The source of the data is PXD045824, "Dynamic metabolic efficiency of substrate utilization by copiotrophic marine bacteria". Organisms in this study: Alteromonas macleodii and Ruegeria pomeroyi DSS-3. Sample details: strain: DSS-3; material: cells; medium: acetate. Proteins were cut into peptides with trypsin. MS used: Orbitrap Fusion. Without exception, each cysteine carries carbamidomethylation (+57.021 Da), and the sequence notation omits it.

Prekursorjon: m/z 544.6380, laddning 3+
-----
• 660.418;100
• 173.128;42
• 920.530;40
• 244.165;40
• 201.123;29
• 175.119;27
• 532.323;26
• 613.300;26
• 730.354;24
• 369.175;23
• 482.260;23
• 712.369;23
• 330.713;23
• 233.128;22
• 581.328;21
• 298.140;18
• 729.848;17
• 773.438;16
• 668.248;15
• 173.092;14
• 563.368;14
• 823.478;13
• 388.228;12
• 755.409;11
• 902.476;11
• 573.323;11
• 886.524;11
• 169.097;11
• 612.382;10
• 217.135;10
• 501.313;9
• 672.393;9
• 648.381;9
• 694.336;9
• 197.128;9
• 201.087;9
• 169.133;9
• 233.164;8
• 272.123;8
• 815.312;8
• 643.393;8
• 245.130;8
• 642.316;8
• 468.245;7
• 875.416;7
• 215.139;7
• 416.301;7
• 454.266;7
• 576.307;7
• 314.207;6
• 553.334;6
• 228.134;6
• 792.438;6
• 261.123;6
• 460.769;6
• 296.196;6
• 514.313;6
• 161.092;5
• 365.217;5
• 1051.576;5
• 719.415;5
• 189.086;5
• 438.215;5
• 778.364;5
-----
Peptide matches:
1. VPAEALMPYPFLRK | 0.99
Mods: none
Cleavages seen: 8 of 13
Precursor neutral mass: 1630.892 Da
Order not shown by the fragments: V1-P2, A3-A5, L12-K14
Matched peaks: a2 at 169.13, b2 at 197.13, int. AEA at 272.12, int. PAE at 298.14, y5++ at 330.71, int. PAEA at 369.18, y3 at 416.30, y7++ at 460.77, b5 at 468.25, int. PAEAL at 482.26, int. PFLR at 514.31, a6 at 553.33, y4 at 563.37, b6 at 581.33, int. PAEALM at 613.30, y5-NH3 at 643.39, y5 at 660.42, b7 at 712.37, y6 at 823.48, y7 at 920.53, y8 at 1051.58
Another precursor seems to contribute: SLLTVLTDPK (2+), giving b2 at 201.12, y2 at 244.17, b3 at 314.21, y5 at 573.32, y6 at 672.39, y7 at 773.44, y8 at 886.52